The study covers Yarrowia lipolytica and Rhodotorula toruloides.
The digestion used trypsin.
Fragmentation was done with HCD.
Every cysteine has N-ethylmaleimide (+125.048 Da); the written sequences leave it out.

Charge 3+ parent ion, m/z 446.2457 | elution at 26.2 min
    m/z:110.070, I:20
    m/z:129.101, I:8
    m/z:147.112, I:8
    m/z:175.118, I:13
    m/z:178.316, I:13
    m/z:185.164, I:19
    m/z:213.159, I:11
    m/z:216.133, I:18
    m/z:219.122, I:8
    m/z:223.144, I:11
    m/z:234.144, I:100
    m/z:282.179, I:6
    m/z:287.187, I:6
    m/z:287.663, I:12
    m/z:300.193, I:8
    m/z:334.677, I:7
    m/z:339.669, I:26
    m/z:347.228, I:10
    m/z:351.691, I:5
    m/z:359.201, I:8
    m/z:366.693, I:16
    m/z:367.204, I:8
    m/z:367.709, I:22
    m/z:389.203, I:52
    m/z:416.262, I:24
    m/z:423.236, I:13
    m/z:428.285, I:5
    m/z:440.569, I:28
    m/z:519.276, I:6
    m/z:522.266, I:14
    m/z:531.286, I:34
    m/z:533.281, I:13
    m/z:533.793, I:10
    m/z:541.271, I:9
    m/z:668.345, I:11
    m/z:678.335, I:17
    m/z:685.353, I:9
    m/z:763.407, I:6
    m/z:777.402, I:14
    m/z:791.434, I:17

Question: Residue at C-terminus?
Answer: R, arginine.

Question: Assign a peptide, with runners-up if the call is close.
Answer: NRFRQIYSPR [0.99]

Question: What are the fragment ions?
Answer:
* 175.12 = y1
* 287.66 = b4++
* 351.69 = b5++
* 359.20 = y3
* 440.57 = precursor-NH3+++
* 522.27 = y4
* 533.28 = b8++
* 533.79 = y8++
* 685.35 = b5-NH3
* 763.41 = y6

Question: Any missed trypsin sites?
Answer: Cleavage did not occur after R2 and R4; the total is 2.